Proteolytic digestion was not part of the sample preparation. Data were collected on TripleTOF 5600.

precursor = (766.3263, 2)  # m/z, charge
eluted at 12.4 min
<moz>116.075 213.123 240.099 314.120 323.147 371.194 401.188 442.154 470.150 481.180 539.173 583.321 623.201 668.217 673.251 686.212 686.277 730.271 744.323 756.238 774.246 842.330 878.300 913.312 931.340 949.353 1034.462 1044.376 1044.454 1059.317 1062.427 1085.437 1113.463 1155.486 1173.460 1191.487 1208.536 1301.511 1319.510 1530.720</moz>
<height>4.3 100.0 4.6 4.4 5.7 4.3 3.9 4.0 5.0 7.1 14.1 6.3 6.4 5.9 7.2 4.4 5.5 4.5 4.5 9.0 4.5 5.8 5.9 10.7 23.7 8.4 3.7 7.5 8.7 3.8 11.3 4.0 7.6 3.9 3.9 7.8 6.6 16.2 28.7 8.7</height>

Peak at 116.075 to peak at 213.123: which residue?
Peak-to-peak difference 97.048; matches proline (P), residue mass 97.053.

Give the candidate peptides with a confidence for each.
EEDNSESSAIEQPP
How sure: 0.99

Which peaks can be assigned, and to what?
y1 116.075 | y2 213.123 | internal IEQ 371.194 | b4-H2O 470.150 | y5 583.321 | b6-H2O 686.212 | b7-NH3 774.246 | b8 878.300 | b9-H2O 931.340 | b9 949.353 | b10-H2O 1044.376 | y10 1044.454 | b10 1062.427 | b11-H2O 1173.460 | b11 1191.487 | b12-H2O 1301.511 | b12 1319.510

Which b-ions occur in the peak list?
b8, b9, b10, b11 and b12.

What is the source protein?
NEDD4 family-interacting protein 2 (NDFIP2, Q9NV92), residues 111 to 124.

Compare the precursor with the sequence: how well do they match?
A theoretical m/z of 766.3234 puts the error at +3.8 ppm.